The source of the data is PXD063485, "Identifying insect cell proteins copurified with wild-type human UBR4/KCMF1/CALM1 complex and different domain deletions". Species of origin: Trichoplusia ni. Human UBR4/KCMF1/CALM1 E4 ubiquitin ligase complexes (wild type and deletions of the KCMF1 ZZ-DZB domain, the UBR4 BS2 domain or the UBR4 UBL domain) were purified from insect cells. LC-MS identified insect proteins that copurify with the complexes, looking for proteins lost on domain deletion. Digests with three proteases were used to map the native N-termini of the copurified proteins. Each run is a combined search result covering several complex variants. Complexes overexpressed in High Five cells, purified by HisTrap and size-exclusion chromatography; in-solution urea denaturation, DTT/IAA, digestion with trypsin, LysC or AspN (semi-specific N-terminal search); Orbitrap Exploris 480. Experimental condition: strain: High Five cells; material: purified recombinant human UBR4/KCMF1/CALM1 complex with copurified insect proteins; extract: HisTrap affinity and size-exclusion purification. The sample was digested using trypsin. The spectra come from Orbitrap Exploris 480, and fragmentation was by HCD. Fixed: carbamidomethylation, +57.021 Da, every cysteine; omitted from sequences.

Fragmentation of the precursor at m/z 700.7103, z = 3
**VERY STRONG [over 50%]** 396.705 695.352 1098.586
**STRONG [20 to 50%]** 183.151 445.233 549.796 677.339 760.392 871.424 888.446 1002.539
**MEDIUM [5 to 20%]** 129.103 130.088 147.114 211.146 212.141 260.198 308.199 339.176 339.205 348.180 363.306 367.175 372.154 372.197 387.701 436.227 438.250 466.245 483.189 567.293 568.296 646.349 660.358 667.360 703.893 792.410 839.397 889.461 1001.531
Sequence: AGSLHTQPPLPIQNEQELK, 99%
Modifications: none
Chemical formula: C92H150N26O30
Theoretical neutral mass: 2099.1011 Da
Mass error: +3.8 ppm
Explained intensity: 92%
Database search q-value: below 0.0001
Precursor neutral mass: 2099.109 Da
Annotation:
147.11	y1 +K
260.20	y2 +L
646.35	y5 +EQE
760.39	y6 +N
888.45	y7 +Q
1001.53	y8 +I
1098.59	y9 +P
549.80	y9²⁺
466.25	b5
567.29	b6 +T
695.35	b7 +Q
348.18	b7²⁺
792.41	b8 +P
396.71	b8²⁺
889.46	b9 +P
445.23	b9²⁺
1002.54	b10 +L
129.10	y1-H2O
130.09	y1-NH3
871.42	y7-NH3
677.34	b7-H2O
339.18	b7-H2O²⁺
387.70	b8-H2O²⁺
436.23	b9-H2O²⁺
438.25	a5
667.36	a7
183.15	internal PL-CO
211.15	internal PL
308.20	internal PPL
339.21	internal PIQ
367.18	internal HTQ
372.15	internal QNE